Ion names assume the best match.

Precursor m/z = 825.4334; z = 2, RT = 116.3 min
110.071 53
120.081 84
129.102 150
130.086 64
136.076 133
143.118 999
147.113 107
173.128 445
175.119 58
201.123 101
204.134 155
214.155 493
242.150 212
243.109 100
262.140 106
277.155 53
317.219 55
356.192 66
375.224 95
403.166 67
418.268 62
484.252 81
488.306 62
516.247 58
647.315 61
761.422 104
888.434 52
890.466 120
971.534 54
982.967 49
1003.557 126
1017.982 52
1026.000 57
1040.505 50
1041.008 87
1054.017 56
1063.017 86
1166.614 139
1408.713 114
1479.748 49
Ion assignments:
y1+ +K 147.113
y2+ +D 262.140
y3+ +L 375.224
y4+ +I 488.306
y6+ +C[Carbamidomethyl]L 761.422
y7+ +E 890.466
y8+ +L 1003.557
y9+ +Y 1166.614
y11+ +NQ 1408.713
y12+ +A 1479.748
b2+ +[Carbamidomethyl]-LA 242.150
b3+ +N 356.192
b4+ +Q 484.252
b5+ +Y 647.315
y1-H2O+ 129.102
y1-NH3+ 130.086
a1+ 143.118
a2+ 214.155
NQ internal 243.109
YL internal 277.155
LEC[Carbamidomethyl] internal 403.166
LEC[Carbamidomethyl]L internal 516.247
Imm-Y 136.076
Rank 1: [Carbamidomethyl]-LANQYLEC[Carbamidomethyl]LILDK
Conf.: 0.85
Calculated monoisotopic mass: 1648.8494 Da; Bond coverage: 11 of 12; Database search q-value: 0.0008; From protein: Retinal-specific phospholipid-transporting ATPase ABCA4 (ABCA4, F1MWM0); Precursor neutral mass: 1648.852 Da; Stretches of unproven order: C8-L9

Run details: Sample from Bos taurus. Recorded for this sample: material: rod outer segment membranes. Proteolytic enzyme: trypsin. Instrument: Orbitrap Exploris 480 (fragmentation by HCD).